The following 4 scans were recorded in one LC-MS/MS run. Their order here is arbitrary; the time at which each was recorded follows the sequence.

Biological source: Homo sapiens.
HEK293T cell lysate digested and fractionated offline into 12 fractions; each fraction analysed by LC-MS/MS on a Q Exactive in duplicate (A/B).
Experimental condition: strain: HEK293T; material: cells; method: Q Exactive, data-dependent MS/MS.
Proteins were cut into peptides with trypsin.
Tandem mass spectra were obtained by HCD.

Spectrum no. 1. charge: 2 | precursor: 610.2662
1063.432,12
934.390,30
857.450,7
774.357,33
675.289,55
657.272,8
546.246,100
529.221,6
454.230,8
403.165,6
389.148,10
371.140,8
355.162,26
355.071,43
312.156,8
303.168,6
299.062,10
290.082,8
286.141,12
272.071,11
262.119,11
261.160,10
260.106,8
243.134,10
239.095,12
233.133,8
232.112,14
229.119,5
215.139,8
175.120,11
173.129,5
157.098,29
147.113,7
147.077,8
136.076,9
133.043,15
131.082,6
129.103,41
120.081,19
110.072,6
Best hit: (carb)-LEC(cam)VEPNC(cam)R, very high, 99%
Assigned peaks:
1063.432,12 <y8>
934.390,30 <y7>
857.450,7 <?>
774.357,33 <y6>
675.289,55 <y5>
657.272,8 <y5-18>
546.246,100 <y4>
529.221,6 <y4-17>
454.230,8 <?>
403.165,6 <?>
389.148,10 <internal EC(cam)V>
371.140,8 <internal EC(cam)V-18>
355.162,26 <?>
355.071,43 <?>
312.156,8 <?>
303.168,6 <?>
299.062,10 <?>
290.082,8 <internal EC(cam)>
286.141,12 <b2>
272.071,11 <internal EC(cam)-18>
262.119,11 <?>
261.160,10 <?>
260.106,8 <internal C(cam)V>
243.134,10 <?>
239.095,12 <?>
233.133,8 <?>
232.112,14 <internal C(cam)V-28>
229.119,5 <internal VE>
215.139,8 <?>
175.120,11 <y1>
173.129,5 <?>
157.098,29 <b1>
147.113,7 <?>
147.077,8 <?>
136.076,9 <?>
133.043,15 <C(cam) immonium>
131.082,6 <?>
129.103,41 <a1>
120.081,19 <?>
110.072,6 <?>
Retention time: 96.1 min

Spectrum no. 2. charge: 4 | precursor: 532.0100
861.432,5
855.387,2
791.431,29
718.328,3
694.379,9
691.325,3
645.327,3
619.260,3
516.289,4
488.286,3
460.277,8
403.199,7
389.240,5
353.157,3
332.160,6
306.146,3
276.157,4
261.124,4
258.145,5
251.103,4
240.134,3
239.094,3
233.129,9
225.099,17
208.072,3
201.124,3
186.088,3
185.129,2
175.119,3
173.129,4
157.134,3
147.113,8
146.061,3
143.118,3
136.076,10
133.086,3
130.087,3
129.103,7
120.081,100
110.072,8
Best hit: SHQEHVHGQFFPYAALEK, high, 90%
Assigned peaks:
861.432,5 <?>
855.387,2 <b7>
791.431,29 <y7>
718.328,3 <b6>
694.379,9 <y6>
691.325,3 <?>
645.327,3 <internal PYAALE>
619.260,3 <b5>
516.289,4 <?>
488.286,3 <?>
460.277,8 <y4>
403.199,7 <internal PYAA>
389.240,5 <y3>
353.157,3 <b3>
332.160,6 <internal PYA>
306.146,3 <internal YAA>
276.157,4 <y2>
261.124,4 <internal PY>
258.145,5 <y2-18>
251.103,4 <?>
240.134,3 <?>
239.094,3 <?>
233.129,9 <internal PY-28>
225.099,17 <b2>
208.072,3 <?>
201.124,3 <?>
186.088,3 <internal GQ>
185.129,2 <internal AL>
175.119,3 <?>
173.129,4 <?>
157.134,3 <internal AL-28>
147.113,8 <y1>
146.061,3 <?>
143.118,3 <?>
136.076,10 <Y immonium>
133.086,3 <?>
130.087,3 <y1-17>
129.103,7 <y1-18>
120.081,100 <F immonium>
110.072,8 <H immonium>
Retention time: 127.5 min

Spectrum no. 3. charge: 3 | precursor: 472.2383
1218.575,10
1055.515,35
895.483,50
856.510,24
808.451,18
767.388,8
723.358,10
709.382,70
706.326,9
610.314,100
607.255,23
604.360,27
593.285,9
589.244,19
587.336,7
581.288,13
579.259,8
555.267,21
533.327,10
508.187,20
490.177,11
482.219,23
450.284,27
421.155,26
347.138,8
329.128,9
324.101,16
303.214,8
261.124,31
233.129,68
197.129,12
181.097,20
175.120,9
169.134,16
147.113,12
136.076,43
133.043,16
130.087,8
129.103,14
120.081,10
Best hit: VPYC(cam)SVVC(cam)FRK, very high, 99%
Assigned peaks:
1218.575,10 <y9>
1055.515,35 <y8>
895.483,50 <y7>
856.510,24 <?>
808.451,18 <y6>
767.388,8 <?>
723.358,10 <?>
709.382,70 <y5>
706.326,9 <b6>
610.314,100 <y4>
607.255,23 <b5>
604.360,27 <?>
593.285,9 <y4-17>
589.244,19 <b5-18>
587.336,7 <?>
581.288,13 <?>
579.259,8 <a5>
555.267,21 <?>
533.327,10 <?>
508.187,20 <internal PYC(cam)S>
490.177,11 <?>
482.219,23 <?>
450.284,27 <y3>
421.155,26 <internal PYC(cam)>
347.138,8 <internal C(cam)SV>
329.128,9 <internal C(cam)SV-18>
324.101,16 <internal YC(cam)>
303.214,8 <y2>
261.124,31 <internal PY>
233.129,68 <internal PY-28>
197.129,12 <b2>
181.097,20 <?>
175.120,9 <?>
169.134,16 <a2>
147.113,12 <y1>
136.076,43 <Y immonium>
133.043,16 <C(cam) immonium>
130.087,8 <y1-17>
129.103,14 <y1-18>
120.081,10 <F immonium>
Retention time: 106.2 min

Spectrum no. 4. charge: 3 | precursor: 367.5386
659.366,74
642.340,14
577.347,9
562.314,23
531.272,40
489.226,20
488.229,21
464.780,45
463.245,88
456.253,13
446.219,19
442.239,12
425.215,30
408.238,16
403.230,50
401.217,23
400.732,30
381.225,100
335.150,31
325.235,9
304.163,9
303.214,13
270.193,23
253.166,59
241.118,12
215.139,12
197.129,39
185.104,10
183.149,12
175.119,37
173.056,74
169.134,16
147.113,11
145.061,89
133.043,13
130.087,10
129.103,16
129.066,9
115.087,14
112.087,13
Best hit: (carb)-EIRPVC(cam)RK, very high, 99%
Assigned peaks:
659.366,74 <y5>
642.340,14 <y5-17>
577.347,9 <?>
562.314,23 <y4>
531.272,40 <?>
489.226,20 <?>
488.229,21 <?>
464.780,45 <y7^2>
463.245,88 <y3>
456.253,13 <?>
446.219,19 <y3-17>
442.239,12 <b3>
425.215,30 <b3-17>
408.238,16 <y6^2>
403.230,50 <?>
401.217,23 <?>
400.732,30 <?>
381.225,100 <?>
335.150,31 <?>
325.235,9 <?>
304.163,9 <?>
303.214,13 <y2>
270.193,23 <internal IR>
253.166,59 <?>
241.118,12 <?>
215.139,12 <?>
197.129,39 <internal PV>
185.104,10 <?>
183.149,12 <?>
175.119,37 <?>
173.056,74 <b1>
169.134,16 <internal PV-28>
147.113,11 <y1>
145.061,89 <a1>
133.043,13 <C(cam) immonium>
130.087,10 <y1-17>
129.103,16 <y1-18>
129.066,9 <?>
115.087,14 <?>
112.087,13 <R-17 immonium>
Retention time: 36.6 min